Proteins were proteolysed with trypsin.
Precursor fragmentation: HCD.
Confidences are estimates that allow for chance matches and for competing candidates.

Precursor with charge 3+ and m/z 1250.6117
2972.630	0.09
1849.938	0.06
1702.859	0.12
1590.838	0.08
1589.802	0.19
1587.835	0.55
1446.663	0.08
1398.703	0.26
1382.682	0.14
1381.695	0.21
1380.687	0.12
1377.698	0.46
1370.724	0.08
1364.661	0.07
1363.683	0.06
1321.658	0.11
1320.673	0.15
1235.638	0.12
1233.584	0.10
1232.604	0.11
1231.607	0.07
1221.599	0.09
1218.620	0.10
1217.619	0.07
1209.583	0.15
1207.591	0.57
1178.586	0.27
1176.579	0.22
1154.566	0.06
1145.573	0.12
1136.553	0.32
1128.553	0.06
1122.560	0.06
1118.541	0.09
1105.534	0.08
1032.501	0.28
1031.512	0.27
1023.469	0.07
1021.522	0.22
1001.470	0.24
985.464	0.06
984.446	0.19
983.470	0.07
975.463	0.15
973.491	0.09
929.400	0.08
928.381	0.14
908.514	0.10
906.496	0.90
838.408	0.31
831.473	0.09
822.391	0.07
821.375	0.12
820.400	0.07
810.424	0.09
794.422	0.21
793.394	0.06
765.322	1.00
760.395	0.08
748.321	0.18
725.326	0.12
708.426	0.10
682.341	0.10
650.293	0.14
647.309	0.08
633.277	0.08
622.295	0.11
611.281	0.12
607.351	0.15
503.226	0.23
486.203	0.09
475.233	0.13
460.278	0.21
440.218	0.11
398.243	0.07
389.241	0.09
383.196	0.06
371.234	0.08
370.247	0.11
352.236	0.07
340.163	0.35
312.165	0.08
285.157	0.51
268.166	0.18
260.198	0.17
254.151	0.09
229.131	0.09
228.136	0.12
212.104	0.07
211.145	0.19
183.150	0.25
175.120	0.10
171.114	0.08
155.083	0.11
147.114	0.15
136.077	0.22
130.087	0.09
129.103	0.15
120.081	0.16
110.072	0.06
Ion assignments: 120.08 [imm. F]; 129.10 [y1-H2O]; 130.09 [y1-NH3]; 136.08 [imm. Y]; 147.11 [y1]; 155.08 [int. PG]; 171.11 [int. GL]; 183.15 [int. LP-CO]; 211.15 [int. LP]; 212.10 [int. PGG]; 228.14 [b2]; 254.15 [int. PGV]; 260.20 [y2]; 268.17 [int. GLP]; 285.16 [b3]; 340.16 [int. PGGQ]; 370.25 [a4]; 371.23 [y3-H2O]; 383.20 [int. DPLG]; 389.24 [y3]; 398.24 [b4]; 440.22 [int. PGVGE]; 460.28 [y4]; 503.23 [int. PGGQY]; 607.35 [y5]; 647.31 [int. PTTFAE]; 650.29 [int. PGGQYF]; 794.42 [y15²⁺]; 906.50 [y8]; 1021.52 [y9]; 1105.53 [b12-NH3]; 1118.54 [y10-H2O]; 1122.56 [b12]; 1136.55 [y10]; 1176.58 [y22²⁺]; 1207.59 [y11]; 1218.62 [b13-NH3]; 1235.64 [b13]; 1320.67 [y12]; 1377.70 [y13]; 1380.69 [b14-H2O]; 1398.70 [b14]; 1587.84 [y15]; 1702.86 [y16]; 1849.94 [y17]
Best hit: INGLPGVGEGNNLYPGGQYFDPLGLADDPTTFAELK (0.99)
Formula: C170H253N41O55
Monoisotopic mass: 3748.8261 Da
Precursor error: -3.4 ppm
Matched intensity: 55%
Cleavages seen: 20 of 35
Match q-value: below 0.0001